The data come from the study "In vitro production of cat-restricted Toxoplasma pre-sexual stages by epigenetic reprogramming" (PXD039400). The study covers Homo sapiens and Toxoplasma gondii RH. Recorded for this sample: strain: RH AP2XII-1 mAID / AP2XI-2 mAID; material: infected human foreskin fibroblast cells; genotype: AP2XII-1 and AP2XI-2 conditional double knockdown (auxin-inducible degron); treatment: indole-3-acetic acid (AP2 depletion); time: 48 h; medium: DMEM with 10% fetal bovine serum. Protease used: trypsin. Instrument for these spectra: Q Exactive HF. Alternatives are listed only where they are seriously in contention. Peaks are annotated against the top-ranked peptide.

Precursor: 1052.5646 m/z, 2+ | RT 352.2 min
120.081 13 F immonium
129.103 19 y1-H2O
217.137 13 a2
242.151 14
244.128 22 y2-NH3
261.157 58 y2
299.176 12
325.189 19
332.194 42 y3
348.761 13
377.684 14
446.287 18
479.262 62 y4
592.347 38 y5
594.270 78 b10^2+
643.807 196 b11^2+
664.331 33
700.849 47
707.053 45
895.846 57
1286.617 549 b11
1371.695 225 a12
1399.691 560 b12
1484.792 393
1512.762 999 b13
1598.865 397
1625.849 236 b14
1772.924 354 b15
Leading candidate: MLNEDELRDAVLLIFANK
Match probability: 90%
Formula: C93H154N24O29S | Calculated monoisotopic mass: 2103.1034 Da | Cleavages seen: 7 of 17 | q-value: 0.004 | Source protein: ADP-ribosylation factor (BN1205_055320, V5B319)